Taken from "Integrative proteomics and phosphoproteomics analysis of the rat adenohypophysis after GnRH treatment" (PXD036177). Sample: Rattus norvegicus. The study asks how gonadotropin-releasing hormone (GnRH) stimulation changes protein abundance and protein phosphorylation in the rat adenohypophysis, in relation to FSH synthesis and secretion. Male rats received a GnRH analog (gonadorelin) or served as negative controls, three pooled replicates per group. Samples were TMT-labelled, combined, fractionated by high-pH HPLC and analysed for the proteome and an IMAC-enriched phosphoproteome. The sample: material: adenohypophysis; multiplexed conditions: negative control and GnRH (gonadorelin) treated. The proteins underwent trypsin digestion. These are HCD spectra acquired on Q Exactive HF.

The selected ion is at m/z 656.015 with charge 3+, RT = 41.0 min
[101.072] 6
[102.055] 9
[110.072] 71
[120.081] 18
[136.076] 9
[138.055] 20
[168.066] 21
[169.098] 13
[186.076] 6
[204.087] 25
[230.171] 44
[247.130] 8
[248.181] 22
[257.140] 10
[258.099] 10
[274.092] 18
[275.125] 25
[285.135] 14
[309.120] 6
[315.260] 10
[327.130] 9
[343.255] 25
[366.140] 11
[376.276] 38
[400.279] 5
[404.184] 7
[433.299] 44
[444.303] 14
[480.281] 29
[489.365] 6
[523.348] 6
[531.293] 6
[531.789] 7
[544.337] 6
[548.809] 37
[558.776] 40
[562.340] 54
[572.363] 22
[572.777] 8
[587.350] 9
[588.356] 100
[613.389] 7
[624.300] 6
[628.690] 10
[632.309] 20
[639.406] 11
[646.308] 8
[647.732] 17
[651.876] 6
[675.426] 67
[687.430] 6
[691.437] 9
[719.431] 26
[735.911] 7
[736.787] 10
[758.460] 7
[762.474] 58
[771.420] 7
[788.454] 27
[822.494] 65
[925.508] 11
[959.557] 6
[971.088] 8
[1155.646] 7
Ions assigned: y(1) +K[+229.1629] = 376.28; y(2) +G = 433.30; y(3) +E = 562.34; y(4) +L = 675.43; y(5) +F = 822.49; y(6) +H = 959.56; y(6)^2+ = 480.28; y(7)^2+ +H = 548.81; y(8)^2+ +C[+47.9847] = 624.30; b(1) +[+229.1629]-I = 343.26; b(2) +T = 444.30; b(3) +Q = 572.36; b(4) +F = 719.43; b(7)^2+ +C[+47.9847]HH = 572.78; b(8)^2+ +F = 646.31; a(1) = 315.26; a(4) = 691.44; internal HH-28 = 247.13; internal HF-28 = 257.14; internal HH = 275.13; internal HF = 285.14; imm Q = 101.07; imm E = 102.06; imm H = 110.07; imm F = 120.08; tag ion = 230.17
Sequence: [+229.1629]-ITQFC[+47.9847]HHFLEGK[+229.1629] - high, 90%
PTMs: a TMT 6/10/11-plex tag on the N-terminus, trioxidation on C5 and a TMT 6/10/11-plex tag on K12 | Calculated monoisotopic mass: 1965.0184 Da | Share of listed intensity explained: 54% | Cleavages seen: 11 of 11 | Source protein: Protein disulfide-isomerase (P4hb, P04785) | Location: 341-352 | Taxon: Rattus norvegicus | Residues the ladder does not order: none